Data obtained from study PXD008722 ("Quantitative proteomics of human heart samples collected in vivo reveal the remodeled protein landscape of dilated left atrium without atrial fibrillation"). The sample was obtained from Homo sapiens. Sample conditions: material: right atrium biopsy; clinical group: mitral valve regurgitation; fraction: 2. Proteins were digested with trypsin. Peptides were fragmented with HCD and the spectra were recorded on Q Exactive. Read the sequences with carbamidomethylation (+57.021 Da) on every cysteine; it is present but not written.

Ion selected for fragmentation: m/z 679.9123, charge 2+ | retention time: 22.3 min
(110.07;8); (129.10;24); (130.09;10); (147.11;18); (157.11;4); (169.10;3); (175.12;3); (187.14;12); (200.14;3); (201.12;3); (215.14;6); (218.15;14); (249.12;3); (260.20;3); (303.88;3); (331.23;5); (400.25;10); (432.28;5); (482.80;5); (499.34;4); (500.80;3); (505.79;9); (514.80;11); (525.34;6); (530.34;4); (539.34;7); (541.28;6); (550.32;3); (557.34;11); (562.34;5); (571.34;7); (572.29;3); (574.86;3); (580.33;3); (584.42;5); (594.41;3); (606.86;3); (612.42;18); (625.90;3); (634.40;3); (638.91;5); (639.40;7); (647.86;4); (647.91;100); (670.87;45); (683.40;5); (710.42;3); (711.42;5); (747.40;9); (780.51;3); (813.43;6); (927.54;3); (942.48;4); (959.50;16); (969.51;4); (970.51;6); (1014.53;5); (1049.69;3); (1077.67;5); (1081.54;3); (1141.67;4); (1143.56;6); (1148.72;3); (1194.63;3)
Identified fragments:
ion	m/z
y1-H2O	129.10
y1-NH3	130.09
y1	147.11
y2-H2O	200.14
y2-NH3	201.12
y2	218.15
y3	331.23
y4	432.28
b4	499.34
b9-H2O++	505.79
b9++	514.80
b10-H2O++	562.34
b10++	571.34
a5	584.42
b5-H2O	594.41
b11++	606.86
b5	612.42
precursor-CH4SO++	647.91
y7-CH4SO	683.40
y7	747.40
b7	780.51
b8	927.54
b10-CH4SO	1077.67
b10	1141.67
b11-CH4SO	1148.72
Leading candidate: RTLKIPAM[+15.9949]TIAK
How sure: 99%
Alternatives: none found
Chemical formula: C60H111N17O16S; Calculated mass: 1357.8115 Da; Intensity explained: 54%; Backbone bonds with an ion: 7 of 11; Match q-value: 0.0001; Protein: 60 kDa heat shock protein, mitochondrial (HSPD1, P10809); Measured neutral mass: 1357.810 Da